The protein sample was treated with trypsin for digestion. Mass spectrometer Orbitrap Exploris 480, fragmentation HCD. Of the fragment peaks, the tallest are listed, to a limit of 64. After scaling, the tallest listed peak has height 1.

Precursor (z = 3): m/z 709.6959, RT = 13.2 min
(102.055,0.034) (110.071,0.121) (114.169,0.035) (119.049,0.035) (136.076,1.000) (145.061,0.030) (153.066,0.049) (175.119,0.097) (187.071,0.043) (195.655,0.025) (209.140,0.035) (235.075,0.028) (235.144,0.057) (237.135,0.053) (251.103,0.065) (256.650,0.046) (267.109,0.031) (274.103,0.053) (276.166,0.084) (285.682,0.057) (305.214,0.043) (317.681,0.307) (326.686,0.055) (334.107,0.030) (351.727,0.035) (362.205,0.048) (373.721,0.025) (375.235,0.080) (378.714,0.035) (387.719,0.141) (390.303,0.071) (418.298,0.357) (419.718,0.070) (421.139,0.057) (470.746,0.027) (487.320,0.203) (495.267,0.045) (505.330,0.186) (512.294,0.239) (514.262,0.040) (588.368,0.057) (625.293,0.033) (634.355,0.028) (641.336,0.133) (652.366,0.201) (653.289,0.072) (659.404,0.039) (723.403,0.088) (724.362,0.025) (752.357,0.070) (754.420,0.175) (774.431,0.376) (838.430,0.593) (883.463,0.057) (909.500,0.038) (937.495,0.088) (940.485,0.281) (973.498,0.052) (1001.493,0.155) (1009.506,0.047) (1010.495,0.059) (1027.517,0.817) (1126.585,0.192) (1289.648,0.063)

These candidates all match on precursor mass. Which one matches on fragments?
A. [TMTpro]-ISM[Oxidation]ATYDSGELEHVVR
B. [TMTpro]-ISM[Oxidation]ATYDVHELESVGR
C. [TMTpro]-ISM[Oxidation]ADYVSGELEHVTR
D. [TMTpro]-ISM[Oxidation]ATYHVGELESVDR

Result: C, [TMTpro]-ISM[Oxidation]ADYVSGELEHVTR. For the b and y ions, the match counts are 5 for A, 5 for B, 20 for C and 5 for D.

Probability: 99%
Marked peaks: Y immonium at 136.076 | y9 at 1027.517 | b5 at 838.430 | b5-CH4SO at 774.431 | b1 at 418.298 | y8 at 940.485 | y4 at 512.294 | b2-H2O at 487.320 | b3 at 652.366 | y10 at 1126.585 | b2 at 505.330 | y6 at 754.420 | b6 at 1001.493 | y5 at 641.336 | H immonium at 110.071 | y1 at 175.119 | b6-CH4SO at 937.495 | b4 at 723.403 | y2 at 276.166 | y3 at 375.235 | a1 at 390.303 | y11 at 1289.648 | y9-NH3 at 1010.495 | y7 at 883.463 | b3-CH4SO at 588.368 | internal SM[Oxidation]AD at 421.139 | internal HV at 237.135 | internal SGE at 274.103 | a6 at 973.498 | y9-H2O at 1009.506 | y4(2+) at 256.650 | y4-NH3 at 495.267 | intact tag at 305.214 | internal AD at 187.071 | y9(2+) at 514.262 | b4-CH4SO at 659.404 | internal HV-CO at 209.140 | E immonium at 102.055 | internal EH at 267.109 | internal M[Oxidation]AD at 334.107 | internal SG at 145.061 | internal SM[Oxidation] at 235.075 | b3-H2O at 634.355 | y8(2+) at 470.746